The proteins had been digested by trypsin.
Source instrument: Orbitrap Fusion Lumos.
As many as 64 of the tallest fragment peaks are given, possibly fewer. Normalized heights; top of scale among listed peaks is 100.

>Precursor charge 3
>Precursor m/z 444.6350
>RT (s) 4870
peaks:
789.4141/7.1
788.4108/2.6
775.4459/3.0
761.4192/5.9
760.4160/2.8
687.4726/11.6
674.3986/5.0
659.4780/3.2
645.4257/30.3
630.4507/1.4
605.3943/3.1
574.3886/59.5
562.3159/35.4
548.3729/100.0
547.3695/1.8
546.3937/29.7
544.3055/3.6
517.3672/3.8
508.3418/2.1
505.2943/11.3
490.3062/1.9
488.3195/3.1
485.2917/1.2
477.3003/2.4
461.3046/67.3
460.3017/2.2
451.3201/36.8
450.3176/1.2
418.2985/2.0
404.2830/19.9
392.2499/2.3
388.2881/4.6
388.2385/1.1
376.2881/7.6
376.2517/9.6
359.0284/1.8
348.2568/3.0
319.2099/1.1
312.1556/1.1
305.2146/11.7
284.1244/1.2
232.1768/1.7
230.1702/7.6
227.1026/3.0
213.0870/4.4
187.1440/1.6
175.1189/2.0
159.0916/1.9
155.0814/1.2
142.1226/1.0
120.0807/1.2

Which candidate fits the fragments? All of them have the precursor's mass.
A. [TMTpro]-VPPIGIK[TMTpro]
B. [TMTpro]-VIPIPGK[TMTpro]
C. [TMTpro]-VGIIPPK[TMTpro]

C, sequence [TMTpro]-VGIIPPK[TMTpro]. Match counts for b and y ions: 2 for A, 5 for B and 7 for C.

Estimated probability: 0.95
Fragment annotation: 451.3201 y1 | 548.3729 y2 | 645.4257 y3 | 404.2830 b1 | 461.3046 b2 | 574.3886 b3 | 687.4726 b4 | 376.2881 a1 | 546.3937 a3 | 659.4780 a4 | 305.2146 tag ion